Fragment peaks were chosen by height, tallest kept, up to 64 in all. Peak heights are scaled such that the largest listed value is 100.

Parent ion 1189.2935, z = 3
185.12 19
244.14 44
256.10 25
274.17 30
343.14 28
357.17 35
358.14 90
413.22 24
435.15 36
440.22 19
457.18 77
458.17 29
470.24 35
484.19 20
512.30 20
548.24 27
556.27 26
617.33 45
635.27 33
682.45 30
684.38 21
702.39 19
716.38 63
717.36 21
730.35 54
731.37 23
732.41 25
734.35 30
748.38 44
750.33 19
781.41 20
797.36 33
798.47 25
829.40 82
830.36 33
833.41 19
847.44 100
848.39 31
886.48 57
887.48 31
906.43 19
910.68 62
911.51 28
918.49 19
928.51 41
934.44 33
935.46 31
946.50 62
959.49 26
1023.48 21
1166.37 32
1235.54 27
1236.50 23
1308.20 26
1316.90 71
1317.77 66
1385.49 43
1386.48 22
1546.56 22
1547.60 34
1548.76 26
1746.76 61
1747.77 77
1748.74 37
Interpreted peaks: 256.10: y2 +TK[+8.0142], 357.17: y3 +T, 470.24: y4 +L, 716.38: y6 +FV, 959.49: y8 +NE, 1235.54: y10 +LY, 1746.76: y14, 750.33: y18+++, 1316.90: y22++, 1385.49: y23++ +H, 358.14: b3 +DNQ, 457.18: b4 +V, 556.27: b5 +V, 684.38: b6 +Q, 797.36: b7 +L, 934.44: b8 +H, 910.68: b16++, 1023.48: b18++ +PE, 1166.37: b20++ +WV, 440.22: b4-NH3, 833.41: b15-H2O++, 906.43: a8, 458.17: b4 isotope, 717.36: y6 isotope, 1236.50: y10 isotope, 1747.77: y14 isotope
Top hit: DNQVVQLHPSTVLDHK[+8.0142]PEWVLYNEFVLTTK[+8.0142] (98%)
Protein match: ATP-dependent RNA helicase DHX15 (DHX15, O43143); Order not fixed by the main ion series: D1-Q3, P9-V12, L13-K16, P17-E18, W19-V20, L21-Y22, N23-E24, F25-V26, T29-K30

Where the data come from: The specimen is from Homo sapiens. Mass spectrometer: Orbitrap Fusion. MS2 resolution: low (0.5 m/z tolerance).